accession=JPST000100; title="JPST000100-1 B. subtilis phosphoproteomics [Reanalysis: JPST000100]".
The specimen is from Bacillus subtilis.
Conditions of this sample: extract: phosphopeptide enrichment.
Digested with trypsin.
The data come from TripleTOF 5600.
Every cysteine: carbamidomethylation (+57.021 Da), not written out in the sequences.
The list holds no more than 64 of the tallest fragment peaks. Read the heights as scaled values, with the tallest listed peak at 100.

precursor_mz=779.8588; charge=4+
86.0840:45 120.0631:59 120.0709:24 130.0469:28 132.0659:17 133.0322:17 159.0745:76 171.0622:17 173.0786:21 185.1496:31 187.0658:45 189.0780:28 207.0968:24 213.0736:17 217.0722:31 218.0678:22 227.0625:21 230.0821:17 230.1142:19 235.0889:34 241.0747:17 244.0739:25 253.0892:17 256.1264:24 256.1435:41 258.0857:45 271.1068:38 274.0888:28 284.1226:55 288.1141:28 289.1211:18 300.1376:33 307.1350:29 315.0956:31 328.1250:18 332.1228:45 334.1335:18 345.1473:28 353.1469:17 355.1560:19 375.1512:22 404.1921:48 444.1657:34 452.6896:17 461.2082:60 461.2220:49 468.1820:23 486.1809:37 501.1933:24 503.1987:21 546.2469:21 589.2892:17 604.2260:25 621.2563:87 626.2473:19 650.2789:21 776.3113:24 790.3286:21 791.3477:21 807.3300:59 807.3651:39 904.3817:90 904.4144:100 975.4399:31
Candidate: ATDQSFSAETSEGVVLADFWAPWCGPCK (prob. 90%)
Mods: only the fixed ones | Molecular formula: C138H198N34O45S2 | Bond coverage: 7 of 27 | From protein: Thioredoxin (trxA, P14949) | Residues: 6-33 | Residues the ladder does not order: A1-D3, Q4-F6, S7-A21, P26-K28
Ions assigned:
86.0840 45 ?
120.0631 59 ?
120.0709 24 ?
130.0469 28 ?
132.0659 17 ?
133.0322 17 ?
159.0745 76 ?
171.0622 17 ?
173.0786 21 ?
185.1496 31 ?
187.0658 45 ?
189.0780 28 ?
207.0968 24 ?
213.0736 17 ?
217.0722 31 ?
218.0678 22 ?
227.0625 21 ?
230.0821 17 ?
230.1142 19 ?
235.0889 34 ?
241.0747 17 ?
244.0739 25 ?
253.0892 17 ?
256.1264 24 ?
256.1435 41 ?
258.0857 45 ?
271.1068 38 ?
274.0888 28 ?
284.1226 55 ?
288.1141 28 b3
289.1211 18 ?
300.1376 33 ?
307.1350 29 ?
315.0956 31 ?
328.1250 18 ?
332.1228 45 ?
334.1335 18 ?
345.1473 28 ?
353.1469 17 ?
355.1560 19 ?
375.1512 22 internal TSEG
404.1921 48 y3
444.1657 34 ?
452.6896 17 y7++
461.2082 60 ?
461.2220 49 y4
468.1820 23 ?
486.1809 37 b5-NH3
501.1933 24 internal PWCG
503.1987 21 ?
546.2469 21 ?
589.2892 17 ?
604.2260 25 y5-NH3
621.2563 87 y5
626.2473 19 ?
650.2789 21 b6
776.3113 24 ?
790.3286 21 b8-H2O
791.3477 21 ?
807.3300 59 y6
807.3651 39 ?
904.3817 90 y7
904.4144 100 ?
975.4399 31 ?